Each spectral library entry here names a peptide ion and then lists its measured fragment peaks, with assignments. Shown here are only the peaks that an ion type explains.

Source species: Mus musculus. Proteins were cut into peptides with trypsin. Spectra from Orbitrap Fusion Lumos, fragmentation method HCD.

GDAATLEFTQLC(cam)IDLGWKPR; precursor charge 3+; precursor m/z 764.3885
120.080  242 "immonium F"
159.091  407 "immonium W"
173.055  307 "b2"
244.092  999 "b3"
272.171  600 "y2"
315.130  233 "b4"
377.184  198 "internal FTQ"
398.166  245 "b5-18"
400.268  305 "y3"
416.178  200 "b5"
511.250  290 "b6-18"
643.366  437 "y5"
693.370  204 "y11^2"
743.896  326 "y12^2"
744.399  354 "y12^2 13C"
817.432  529 "y13^2"
817.933  582 "y13^2 13C"
871.480  602 "y7"
873.445  349 "y14-17^2"
881.952  701 "y14^2"
882.455  988 "y14^2 13C"
938.493  390 "y15^2"
938.993  584 "y15^2 13C"
984.567  455 "y8"
989.012  434 "y16^2"
989.517  950 "y16^2 13C"
1024.531  257 "y17^2"
1144.602  702 "y9"
1257.678  305 "y10"
Conf.: 0.99

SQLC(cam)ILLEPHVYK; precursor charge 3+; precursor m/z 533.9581
129.102  363 "y1-18"
130.085  152 "y1-17"
136.075  999 "immonium Y"
147.112  316 "y1"
216.097  796 "b2"
310.176  104 "y2"
322.181  177 "y5^2"
329.181  115 "b3"
334.187  139 "internal PHV"
387.206  347 "internal LC(cam)I"
409.242  121 "y3"
546.306  106 "y4"
643.357  802 "y5"
715.391  90 "b6"
754.389  148 "y6-18"
772.398  239 "y6"
885.485  416 "y7"
998.568  390 "y8"
1111.654  170 "y9"
Conf.: 0.99

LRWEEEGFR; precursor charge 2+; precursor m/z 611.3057
120.080  471 "immonium F"
175.118  646 "y1"
253.166  580 "b2-17"
379.210  566 "y3"
508.248  308 "y4"
602.306  260 "parent-18^2"
602.797  404 "parent-17^2"
637.300  361 "y5"
714.363  379 "b5"
843.405  453 "b6"
900.420  234 "b7"
952.424  999 "y7"
1019.506  427 "a8"
1047.499  361 "b8"
1091.489  324 "y8-17"
Conf.: 0.99